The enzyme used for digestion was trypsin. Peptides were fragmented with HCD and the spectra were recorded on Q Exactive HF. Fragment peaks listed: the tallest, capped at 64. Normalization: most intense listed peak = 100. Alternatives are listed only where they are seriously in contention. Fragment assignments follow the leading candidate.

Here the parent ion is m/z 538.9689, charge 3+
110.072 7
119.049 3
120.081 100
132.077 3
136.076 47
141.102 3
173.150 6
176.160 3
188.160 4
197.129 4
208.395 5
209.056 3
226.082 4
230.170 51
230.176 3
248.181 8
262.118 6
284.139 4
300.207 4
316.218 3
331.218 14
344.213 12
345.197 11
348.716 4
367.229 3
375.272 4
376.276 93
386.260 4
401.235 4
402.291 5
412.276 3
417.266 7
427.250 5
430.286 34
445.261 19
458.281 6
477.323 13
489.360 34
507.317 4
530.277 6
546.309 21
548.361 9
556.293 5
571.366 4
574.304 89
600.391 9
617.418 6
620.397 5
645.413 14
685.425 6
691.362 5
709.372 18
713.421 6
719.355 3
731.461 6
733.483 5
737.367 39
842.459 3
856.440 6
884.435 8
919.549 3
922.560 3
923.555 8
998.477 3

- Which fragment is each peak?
  m/z 120.081: Imm-F
m/z 376.276: y1
m/z 574.304: b3
m/z 230.170: tag ion
m/z 136.076: Imm-Y
m/z 737.367: b4
m/z 489.360: y2
m/z 546.309: a3
m/z 445.261: b2
m/z 709.372: a4
m/z 344.213: b1
m/z 600.391: y3-NH3
m/z 884.435: b5
m/z 417.266: a2
m/z 262.118: FN internal
m/z 856.440: a5
m/z 617.418: y3
m/z 731.461: y4
m/z 556.293: b3-H2O
m/z 427.250: b2-H2O
m/z 316.218: a1
m/z 719.355: b4-H2O
m/z 998.477: b6

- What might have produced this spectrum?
  [TMT6plex]-NTEYFNQLK[TMT6plex]
Confidence in the match: 0.99

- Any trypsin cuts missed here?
  Count: 0.

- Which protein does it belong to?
  Cytosolic 5'-nucleotidase 3A (NT5C3A, Q9H0P0), residues 259 to 267.